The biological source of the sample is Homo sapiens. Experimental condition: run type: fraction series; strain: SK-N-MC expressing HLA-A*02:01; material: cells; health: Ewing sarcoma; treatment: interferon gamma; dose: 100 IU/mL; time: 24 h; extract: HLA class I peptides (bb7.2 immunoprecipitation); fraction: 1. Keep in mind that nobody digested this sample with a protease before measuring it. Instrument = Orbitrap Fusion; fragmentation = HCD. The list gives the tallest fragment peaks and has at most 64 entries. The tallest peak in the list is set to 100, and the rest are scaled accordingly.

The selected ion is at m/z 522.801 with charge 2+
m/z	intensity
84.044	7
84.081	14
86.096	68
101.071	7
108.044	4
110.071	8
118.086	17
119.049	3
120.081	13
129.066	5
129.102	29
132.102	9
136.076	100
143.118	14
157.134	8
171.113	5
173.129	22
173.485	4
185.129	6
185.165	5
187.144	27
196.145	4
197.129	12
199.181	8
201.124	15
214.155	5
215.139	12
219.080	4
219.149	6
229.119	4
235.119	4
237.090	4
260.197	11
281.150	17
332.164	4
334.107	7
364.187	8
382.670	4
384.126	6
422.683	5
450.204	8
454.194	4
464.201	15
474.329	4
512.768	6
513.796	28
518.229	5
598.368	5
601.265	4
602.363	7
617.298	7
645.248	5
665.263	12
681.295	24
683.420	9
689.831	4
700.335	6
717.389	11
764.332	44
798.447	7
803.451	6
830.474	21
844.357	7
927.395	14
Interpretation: QIDDVTIKI
Confidence: likely, 80%
Lower-ranked matches: TLLDLNDKI, long shot, 5%
Precursor neutral mass: 1043.587 Da
Peaks accounted for under the best match:
84.044	7	Imm-Q-17
84.081	14	Imm-K-17
86.096	68	Imm-L/I
101.071	7	a1
108.044	4	?
110.071	8	?
118.086	17	?
119.049	3	?
120.081	13	?
129.066	5	?
129.102	29	?
132.102	9	y1
136.076	100	?
143.118	14	?
157.134	8	?
171.113	5	?
173.129	22	?
173.485	4	?
185.129	6	?
185.165	5	?
187.144	27	?
196.145	4	?
197.129	12	?
199.181	8	?
201.124	15	?
214.155	5	a2
215.139	12	?
219.080	4	?
219.149	6	?
229.119	4	?
235.119	4	?
237.090	4	?
260.197	11	y2
281.150	17	?
332.164	4	?
334.107	7	?
364.187	8	?
382.670	4	?
384.126	6	?
422.683	5	?
450.204	8	?
454.194	4	b4-18
464.201	15	?
474.329	4	y4
512.768	6	?
513.796	28	prec-18(2+)
518.229	5	?
598.368	5	?
601.265	4	?
602.363	7	?
617.298	7	?
645.248	5	?
665.263	12	?
681.295	24	?
683.420	9	?
689.831	4	?
700.335	6	?
717.389	11	?
764.332	44	?
798.447	7	?
803.451	6	y7
830.474	21	?
844.357	7	?
927.395	14	?